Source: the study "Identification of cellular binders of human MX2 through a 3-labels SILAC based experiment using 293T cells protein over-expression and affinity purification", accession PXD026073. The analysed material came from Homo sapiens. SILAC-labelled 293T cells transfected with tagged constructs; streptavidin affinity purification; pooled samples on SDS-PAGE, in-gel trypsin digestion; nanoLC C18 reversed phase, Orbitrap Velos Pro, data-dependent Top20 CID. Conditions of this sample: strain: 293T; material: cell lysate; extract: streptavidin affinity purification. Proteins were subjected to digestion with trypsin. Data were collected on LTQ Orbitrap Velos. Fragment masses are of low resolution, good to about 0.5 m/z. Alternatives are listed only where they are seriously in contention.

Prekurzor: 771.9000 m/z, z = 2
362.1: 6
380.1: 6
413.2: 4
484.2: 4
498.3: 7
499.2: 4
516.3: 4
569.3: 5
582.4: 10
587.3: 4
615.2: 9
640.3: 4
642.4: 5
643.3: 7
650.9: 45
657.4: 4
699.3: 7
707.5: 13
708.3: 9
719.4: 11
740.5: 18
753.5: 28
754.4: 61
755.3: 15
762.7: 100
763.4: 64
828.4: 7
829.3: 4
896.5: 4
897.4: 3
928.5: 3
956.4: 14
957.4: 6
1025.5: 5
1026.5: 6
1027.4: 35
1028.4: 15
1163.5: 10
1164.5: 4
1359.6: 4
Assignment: EIHK(+8.01)AQNVMAGNGR(+10.01) - high
Mods: a heavy SILAC label on K4 and a heavy SILAC label on R14
Calculated monoisotopic mass: 1541.7852 Da
Precursor error: +0.2 ppm
Share of listed intensity explained: 54%
Bonds covered: 9 of 13
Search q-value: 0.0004
Protein's organism: Homo sapiens
Neutral mass: 1541.785 Da
Explained peaks: 762.7 prec-H2O++, 650.9 y12++, 1027.4 y10, 1028.4 y10 M+1, 956.4 y9, 707.5 y13++, 1163.5 y11, 582.4 y11++, 615.2 y6, 828.4 y8, 498.3 b4-H2O, 957.4 y9 M+1, 380.1 b3, 362.1 b3-H2O, 569.3 b5-H2O, 413.2 y4, 484.2 y5, 1164.5 y11 M+1, 587.3 b5, 516.3 b4, 928.5 b8